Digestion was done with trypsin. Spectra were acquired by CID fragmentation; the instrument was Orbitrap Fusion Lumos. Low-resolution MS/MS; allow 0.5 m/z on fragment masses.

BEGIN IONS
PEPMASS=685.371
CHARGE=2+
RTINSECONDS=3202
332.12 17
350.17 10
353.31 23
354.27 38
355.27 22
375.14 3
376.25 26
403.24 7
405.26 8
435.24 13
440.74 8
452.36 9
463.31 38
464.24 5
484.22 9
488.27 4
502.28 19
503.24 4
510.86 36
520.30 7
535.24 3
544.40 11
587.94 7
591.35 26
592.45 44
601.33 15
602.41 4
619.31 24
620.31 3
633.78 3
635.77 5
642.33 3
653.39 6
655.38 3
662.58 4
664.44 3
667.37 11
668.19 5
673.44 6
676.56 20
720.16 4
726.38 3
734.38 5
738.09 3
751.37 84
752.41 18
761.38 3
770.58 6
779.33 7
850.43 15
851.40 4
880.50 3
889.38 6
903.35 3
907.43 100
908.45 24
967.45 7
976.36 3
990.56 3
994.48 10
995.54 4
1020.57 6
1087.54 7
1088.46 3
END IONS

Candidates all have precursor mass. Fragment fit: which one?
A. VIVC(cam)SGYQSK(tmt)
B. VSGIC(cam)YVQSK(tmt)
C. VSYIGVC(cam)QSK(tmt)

Which one? C, VSYIGVC(cam)QSK(tmt).

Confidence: 99%
Peak labels:
376.25 → y1
463.31 → y2
591.35 → y3
751.37 → y4
850.43 → y5
907.43 → y6
1020.57 → y7
510.86 → y7^2
592.45 → y8^2
350.17 → b3
520.30 → b5
619.31 → b6
779.33 → b7
994.48 → b9
734.38 → y4-NH3
332.12 → b3-H2O
502.28 → b5-H2O
601.33 → b6-H2O
761.38 → b7-H2O
976.36 → b9-H2O
435.24 → a4
676.56 → prec-H2O^2
464.24 → y2 13C
503.24 → b5-H2O 13C
602.41 → b6-H2O 13C
620.31 → b6 13C
752.41 → y4 13C
851.40 → y5 13C
908.45 → y6 13C
995.54 → b9 13C